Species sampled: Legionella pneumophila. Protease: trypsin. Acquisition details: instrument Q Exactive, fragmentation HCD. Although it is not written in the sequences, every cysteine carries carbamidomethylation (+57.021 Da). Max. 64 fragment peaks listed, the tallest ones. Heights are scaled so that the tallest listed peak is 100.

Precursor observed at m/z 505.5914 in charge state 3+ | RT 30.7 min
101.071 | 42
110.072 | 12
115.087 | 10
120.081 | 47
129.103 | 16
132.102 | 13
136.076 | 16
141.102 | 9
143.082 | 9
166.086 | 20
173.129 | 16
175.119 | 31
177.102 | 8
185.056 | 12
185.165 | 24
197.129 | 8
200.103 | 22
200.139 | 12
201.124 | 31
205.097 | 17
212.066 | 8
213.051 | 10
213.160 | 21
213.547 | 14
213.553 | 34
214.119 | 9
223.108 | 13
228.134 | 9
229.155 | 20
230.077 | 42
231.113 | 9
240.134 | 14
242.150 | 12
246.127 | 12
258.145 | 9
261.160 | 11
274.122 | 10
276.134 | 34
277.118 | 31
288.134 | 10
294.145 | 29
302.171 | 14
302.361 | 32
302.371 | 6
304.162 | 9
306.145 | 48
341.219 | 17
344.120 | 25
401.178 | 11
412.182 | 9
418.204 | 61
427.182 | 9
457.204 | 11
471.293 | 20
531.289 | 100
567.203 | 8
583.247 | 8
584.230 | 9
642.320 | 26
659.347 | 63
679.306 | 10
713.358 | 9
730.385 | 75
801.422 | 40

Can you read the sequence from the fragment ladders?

Precursor (3+) at m/z 505.5914: neutral mass 1513.752 Da.

y ladder (C-terminus first), start = water + proton (19.018):
y1 175.119: +156.101 = R
y2 304.162: +129.043 = E
y3 418.204: +114.042 = N
y4 531.289: +113.085 = L/I
y5 659.347: +128.058 = Q
y6 730.385: +71.038 = A
y7 801.422: +71.037 = A
Last y ion to MH+: 713.34 = a gap, left open

b ions in order from the N-terminus, measured from a proton (1.007):
b2 230.077: +229.070 = a gap that fits D + N (order open)
b3 344.120: +114.043 = N
b4 457.204: +113.084 = L/I

b 457.204 plus y 801.422 differs from the neutral mass plus two protons by 257.14 = a gap that fits E + K, or R + T (order open)

Together the steps give (229.070 Da)NL(257.14 Da)AAQLNER, with each open stretch written as its mass. Each L may be isoleucine.

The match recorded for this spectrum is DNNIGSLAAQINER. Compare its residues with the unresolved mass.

DN weighs 229.070, for the gap of 229.070.
GSL weighs 257.138, for the gap of 257.14.
The whole peptide comes to 1513.748 Da, against 1513.752 measured.

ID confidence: high, 99%
Explained peaks: Q immonium (101.071), y1 (175.119), b2-H2O (212.066), b2-NH3 (213.051), b2 (230.077), int(IGS-H2O) (240.134), int(IGS) (258.145), y2 (304.162), b3 (344.120), y3-NH3 (401.178), y3 (418.204), b4 (457.204), y4 (531.289), b6-H2O (583.247), b6-NH3 (584.230), y5-NH3 (642.320), y5 (659.347), y6-NH3 (713.358), y6 (730.385), y7 (801.422)